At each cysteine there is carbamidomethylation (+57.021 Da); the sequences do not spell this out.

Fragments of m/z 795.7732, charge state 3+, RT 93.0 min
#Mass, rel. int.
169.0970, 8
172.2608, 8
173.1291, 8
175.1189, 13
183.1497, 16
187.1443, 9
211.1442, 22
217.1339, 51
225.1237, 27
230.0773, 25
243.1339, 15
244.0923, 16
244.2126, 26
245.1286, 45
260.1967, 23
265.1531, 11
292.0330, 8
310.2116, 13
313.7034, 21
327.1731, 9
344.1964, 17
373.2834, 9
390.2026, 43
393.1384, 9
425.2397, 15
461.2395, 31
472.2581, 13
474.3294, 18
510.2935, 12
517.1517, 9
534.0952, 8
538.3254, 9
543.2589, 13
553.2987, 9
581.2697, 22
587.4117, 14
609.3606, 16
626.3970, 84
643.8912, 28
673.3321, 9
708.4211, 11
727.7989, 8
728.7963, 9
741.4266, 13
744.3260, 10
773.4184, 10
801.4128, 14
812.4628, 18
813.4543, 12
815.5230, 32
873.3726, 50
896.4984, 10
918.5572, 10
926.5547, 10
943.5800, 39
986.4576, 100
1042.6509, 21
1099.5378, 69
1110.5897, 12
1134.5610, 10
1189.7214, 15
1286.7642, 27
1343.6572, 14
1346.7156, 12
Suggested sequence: DQSIHYELLPFVQDILTIIK
Posterior probability: 0.99
Other possibilities: n/a
Chemical formula: C112H177N25O32 | Precursor error: -0.6 ppm | Intensity explained: 57% | Bonds covered: 14 of 19 | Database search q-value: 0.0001 | From protein: Uncharacterized protein (EHI_068510, C4LU42) | Residues: 575-594 | Taxon: Entamoeba histolytica | Neutral mass: 2384.298 Da
Ions assigned:
mz,ion
183.15,int. LP-CO
187.14,y3++
211.14,int. LP
217.13,int. PF-CO
225.12,int. EL-H2O
243.13,int. EL
244.09,b2+
245.13,int. PF
260.20,y2+
344.20,int. PFV
373.28,y3+
472.26,int. PFVQ
474.33,y4+
543.26,int. IHYE
581.27,b5+
587.41,y5+
643.89,y11++
744.33,b6+
815.52,y7+
873.37,b7+
926.55,y8-NH3+
943.58,y8+
986.46,b8+
1042.65,y9+
1099.54,b9+
1189.72,y10+
1286.76,y11+
1343.66,b11+

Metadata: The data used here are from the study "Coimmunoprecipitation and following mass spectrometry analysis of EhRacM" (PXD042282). Sample from Entamoeba histolytica HM-1:IMSS. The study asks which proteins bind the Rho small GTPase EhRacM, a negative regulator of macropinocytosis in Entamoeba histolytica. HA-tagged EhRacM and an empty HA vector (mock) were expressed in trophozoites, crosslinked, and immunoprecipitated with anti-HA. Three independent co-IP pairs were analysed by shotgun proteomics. Experimental condition: strain: HM-1:IMSS; material: trophozoites; genotype: empty vector (pEhEx-HA mock); treatment: DSP crosslinking; medium: BIS medium; extract: anti-HA co-immunoprecipitation eluate. Digest: trypsin. Measurements were performed with Orbitrap Fusion Lumos as the instrument.